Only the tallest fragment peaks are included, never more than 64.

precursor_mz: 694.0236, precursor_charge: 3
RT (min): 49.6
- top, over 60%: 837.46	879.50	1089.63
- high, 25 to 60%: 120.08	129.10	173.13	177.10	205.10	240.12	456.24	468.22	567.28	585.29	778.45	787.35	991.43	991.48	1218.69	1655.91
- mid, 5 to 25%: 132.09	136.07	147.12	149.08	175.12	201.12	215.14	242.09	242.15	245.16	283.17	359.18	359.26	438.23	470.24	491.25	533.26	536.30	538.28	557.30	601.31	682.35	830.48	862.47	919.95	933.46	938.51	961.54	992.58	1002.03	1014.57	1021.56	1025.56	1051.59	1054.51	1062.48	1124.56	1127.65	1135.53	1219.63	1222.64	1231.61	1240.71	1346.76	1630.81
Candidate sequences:
1. GFSDPETKEPLTYQQLVK - very high
Modifications: none
Molecular formula: C94H146N22O31
Error: -1.7 ppm
Bond coverage: 10 of 17
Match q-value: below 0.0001
Measured neutral mass: 2079.049 Da
Fragment matches:
- F immonium, 120.08
- Y immonium, 136.07
- y1, 147.12
- a2, 177.10
- b2, 205.10
- int. QL, 242.15
- y3, 359.26
- y9-H2O^2, 536.30
- y6, 778.45
- y14^2, 837.46
- y7-NH3, 862.47
- y7, 879.50
- b9, 991.43
- y8, 992.58
- y9, 1089.63
- y10, 1218.69
- y11, 1346.76
- y14-H2O, 1655.91

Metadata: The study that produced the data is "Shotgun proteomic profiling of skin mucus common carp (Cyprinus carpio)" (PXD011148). The sample comes from Cyprinus carpio. The sample: material: skin mucus; treatment: Ichthyophthirius multifiliis exposure by cohabitation; time: 9 days post-exposure; group: exposed 9 days. Protein digestion was performed with trypsin. MS instrument: TripleTOF 5600.